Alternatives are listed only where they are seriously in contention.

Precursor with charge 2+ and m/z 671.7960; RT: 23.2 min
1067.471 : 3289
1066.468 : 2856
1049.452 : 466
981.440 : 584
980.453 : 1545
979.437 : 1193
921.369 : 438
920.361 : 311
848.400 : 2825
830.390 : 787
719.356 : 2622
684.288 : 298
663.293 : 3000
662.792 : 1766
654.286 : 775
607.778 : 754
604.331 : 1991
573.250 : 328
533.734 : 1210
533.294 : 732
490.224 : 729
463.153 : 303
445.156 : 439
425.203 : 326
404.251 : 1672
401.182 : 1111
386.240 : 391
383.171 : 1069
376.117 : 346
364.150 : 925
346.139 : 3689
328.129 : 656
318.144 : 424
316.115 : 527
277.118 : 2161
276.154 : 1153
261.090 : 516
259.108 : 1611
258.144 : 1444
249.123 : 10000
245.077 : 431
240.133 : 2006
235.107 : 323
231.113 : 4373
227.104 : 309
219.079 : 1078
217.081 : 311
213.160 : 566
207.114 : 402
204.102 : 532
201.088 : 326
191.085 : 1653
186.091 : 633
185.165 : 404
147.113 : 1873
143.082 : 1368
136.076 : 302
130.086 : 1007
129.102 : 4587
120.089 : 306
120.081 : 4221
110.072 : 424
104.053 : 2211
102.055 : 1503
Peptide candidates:
1. EFSMEDAEKEK [very high]
Modifications: none
Formula: C56H87N13O23S
Error: +1.2 ppm
Explained intensity: 74%
Bond coverage: 9 of 10
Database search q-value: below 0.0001
Precursor neutral mass: 1341.577 Da
Order not shown by the fragments: E1-F2
Explained peaks: 147.11 [y1]; 276.15 [y2]; 404.25 [y3]; 533.29 [y4]; 604.33 [y5]; 719.36 [y6]; 848.40 [y7]; 979.44 [y8]; 490.22 [y8++]; 1066.47 [y9]; 533.73 [y9++]; 277.12 [b2]; 364.15 [b3]; 129.10 [y1-H2O]; 130.09 [y1-NH3]; 258.14 [y2-H2O]; 386.24 [y3-H2O]; 830.39 [y7-H2O]; 1049.45 [y9-NH3]; 259.11 [b2-H2O]; 346.14 [b3-H2O]; 102.06 [a1]; 249.12 [a2]; 662.79 [p-H2O++]; 191.09 [int. SM-CO]; 201.09 [int. AE]; 207.11 [int. FS-CO]; 217.08 [int. ED-CO]; 219.08 [int. SM]; 235.11 [int. FS]; 245.08 [int. ED]; 261.09 [int. ME]; 316.12 [int. EDA]; 376.12 [int. MED]; 445.16 [int. EDAE]; 463.15 [int. SMED]; 104.05 [immonium M]; 120.08 [immonium F]; 1067.47 [y9 isotope]

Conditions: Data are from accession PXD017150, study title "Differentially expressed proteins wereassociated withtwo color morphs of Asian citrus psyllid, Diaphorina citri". The sample was taken from Diaphorina citri. Digestion: trypsin. The instrument in this experiment was Q Exactive.